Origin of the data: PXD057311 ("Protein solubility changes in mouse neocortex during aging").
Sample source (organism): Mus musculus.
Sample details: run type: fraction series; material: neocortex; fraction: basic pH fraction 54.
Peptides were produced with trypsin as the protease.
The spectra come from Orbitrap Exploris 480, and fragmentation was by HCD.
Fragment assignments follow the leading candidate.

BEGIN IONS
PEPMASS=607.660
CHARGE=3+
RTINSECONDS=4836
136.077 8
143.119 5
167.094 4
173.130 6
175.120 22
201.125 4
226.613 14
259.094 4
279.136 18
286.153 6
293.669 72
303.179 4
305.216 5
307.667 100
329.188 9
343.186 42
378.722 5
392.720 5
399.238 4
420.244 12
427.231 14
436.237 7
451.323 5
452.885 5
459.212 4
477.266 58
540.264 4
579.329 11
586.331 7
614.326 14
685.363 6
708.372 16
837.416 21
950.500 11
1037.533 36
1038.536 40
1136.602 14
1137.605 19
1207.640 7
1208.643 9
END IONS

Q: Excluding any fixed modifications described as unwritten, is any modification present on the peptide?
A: Yes, it is modified: a TMTpro tag on the N-terminus.

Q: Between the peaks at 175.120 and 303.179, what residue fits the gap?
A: The gap equals 128.059 and corresponds to glutamine (Q), which has a residue mass of 128.059.

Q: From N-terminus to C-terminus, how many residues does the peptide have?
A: It has 13 residues.

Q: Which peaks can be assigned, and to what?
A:
m/z 175.120: y1 +R
m/z 303.179: y2 +Q
m/z 579.329: y4 +YL
m/z 708.372: y5 +E
m/z 837.416: y6 +E
m/z 950.500: y7 +I
m/z 1037.533: y8 +S
m/z 1136.602: y9 +V
m/z 1207.640: y10 +A
m/z 420.244: b1 +[TMTpro]-D
m/z 477.266: b2 +G
m/z 614.326: b3 +H
m/z 307.667: b3++
m/z 685.363: b4 +A
m/z 343.186: b4++
m/z 392.720: b5++ +V
m/z 436.237: b6++ +S
m/z 286.153: y2-NH3
m/z 399.238: y3-NH3
m/z 427.231: b6-H2O++
m/z 586.331: a3
m/z 173.130: int SI-CO
m/z 201.125: int SI
m/z 259.094: int EE
m/z 459.212: int SIEE
m/z 136.077: Imm-Y
m/z 305.216: whole tag
m/z 1038.536: y8 13C
m/z 1137.605: y9 13C
m/z 1208.643: y10 13C

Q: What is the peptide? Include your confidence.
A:
  [TMTpro]-DGHAVSIEEYLQR (99%)

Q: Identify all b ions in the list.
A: b1, b2, b3, b4, b5 and b6.

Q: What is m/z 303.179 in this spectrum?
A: m/z 303.179 is assigned as y2, that is, the last 2 residues (QR), charge 1+.

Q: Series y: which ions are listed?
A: y1, y2, y4, y5, y6, y7, y8, y9 and y10.

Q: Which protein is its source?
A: Zinc finger E-box-binding homeobox 2 (Zeb2, Q9R0G7), residues 157 to 169.